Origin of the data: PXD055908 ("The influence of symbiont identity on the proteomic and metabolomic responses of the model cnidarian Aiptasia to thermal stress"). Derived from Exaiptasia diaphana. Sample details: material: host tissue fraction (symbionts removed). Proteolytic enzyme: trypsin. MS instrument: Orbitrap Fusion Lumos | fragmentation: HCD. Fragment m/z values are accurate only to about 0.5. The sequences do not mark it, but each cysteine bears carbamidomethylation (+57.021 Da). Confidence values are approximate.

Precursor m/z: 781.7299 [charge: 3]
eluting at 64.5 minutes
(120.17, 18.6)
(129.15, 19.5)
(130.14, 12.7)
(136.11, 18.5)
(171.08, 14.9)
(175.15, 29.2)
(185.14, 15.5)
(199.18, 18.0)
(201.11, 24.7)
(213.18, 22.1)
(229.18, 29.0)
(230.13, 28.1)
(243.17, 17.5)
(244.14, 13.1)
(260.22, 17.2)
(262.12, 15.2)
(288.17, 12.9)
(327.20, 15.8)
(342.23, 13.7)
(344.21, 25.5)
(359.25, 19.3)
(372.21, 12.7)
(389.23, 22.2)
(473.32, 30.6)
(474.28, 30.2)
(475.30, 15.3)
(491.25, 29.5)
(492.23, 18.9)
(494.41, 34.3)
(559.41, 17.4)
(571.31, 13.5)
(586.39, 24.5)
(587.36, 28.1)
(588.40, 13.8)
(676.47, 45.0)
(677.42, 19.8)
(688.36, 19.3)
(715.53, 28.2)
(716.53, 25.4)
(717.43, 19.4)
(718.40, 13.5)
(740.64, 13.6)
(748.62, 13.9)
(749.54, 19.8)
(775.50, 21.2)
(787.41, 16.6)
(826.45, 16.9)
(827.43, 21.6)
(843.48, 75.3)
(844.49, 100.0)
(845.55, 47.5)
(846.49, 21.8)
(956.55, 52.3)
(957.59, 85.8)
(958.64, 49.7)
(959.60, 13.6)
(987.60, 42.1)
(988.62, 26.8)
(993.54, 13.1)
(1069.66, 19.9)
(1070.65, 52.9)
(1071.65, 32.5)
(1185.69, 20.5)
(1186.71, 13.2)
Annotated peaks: 260.22: y2 +LK, 359.25: y3 +V, 676.47: y6 +PGY, 775.50: y7 +V, 987.60: y9 +PD, 494.41: y9++, 1185.69: y11 +PT, 229.18: b2 +VE, 389.23: b3 +C, 688.36: b6 +VEA, 787.41: b7 +V, 129.15: y1-H2O, 243.17: y2-NH3, 342.23: y3-NH3, 201.11: a2, 136.11: imm. Y, 677.42: y6 iso1, 988.62: y9 iso1, 1186.71: y11 iso1
Assignment: VECVEAVLEEPTPDVPGYVLK
Confidence in the match: 99%
Other candidates: none close
Calculated mass: 2342.1716 Da
Mass error: -1.6 ppm
Matched intensity: 27%
Backbone bonds with an ion: 10 of 20
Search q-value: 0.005